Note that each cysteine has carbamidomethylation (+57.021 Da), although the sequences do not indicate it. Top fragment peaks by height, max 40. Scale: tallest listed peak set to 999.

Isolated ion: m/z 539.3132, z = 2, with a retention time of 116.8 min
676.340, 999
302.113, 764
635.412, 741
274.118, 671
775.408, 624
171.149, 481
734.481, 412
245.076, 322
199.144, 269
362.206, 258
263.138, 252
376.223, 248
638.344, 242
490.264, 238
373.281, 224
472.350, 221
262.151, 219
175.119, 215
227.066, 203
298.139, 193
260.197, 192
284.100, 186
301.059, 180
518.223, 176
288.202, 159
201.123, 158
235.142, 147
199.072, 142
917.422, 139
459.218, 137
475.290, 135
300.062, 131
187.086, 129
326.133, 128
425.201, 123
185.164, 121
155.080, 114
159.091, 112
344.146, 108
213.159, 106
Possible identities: {"EDVVYVLIK": "99%"}
Calculated mass: 1076.6118 Da | Share of listed intensity explained: 31% | Bonds covered: 6 of 8 | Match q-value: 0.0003 | Protein: 3-dehydroquinate synthase homolog (aq_1922, O67751) | Residues: 57-65 | Organism: Aquifex aeolicus | Termini: one end was not made by the enzyme | Order not shown by the fragments: E1-D2, I8-K9
Fragment assignments: 227.066 b2-H2O, 245.076 b2, 260.197 y2, 326.133 b3-H2O, 344.146 b3, 362.206 VVY internal, 373.281 y3, 376.223 YVL internal, 425.201 b4-H2O, 472.350 y4, 475.290 VYVL internal, 635.412 y5, 734.481 y6

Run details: The sample was sourced from Aquifex aeolicus. Experimental condition: strain: VF5; material: cells; medium: SME mineral medium with thiosulfate under H2/CO2; time: late exponential phase; extract: total protein extract (5% SDS), S-Trap digestion. The digesting enzyme was trypsin. These are HCD spectra acquired on Q Exactive.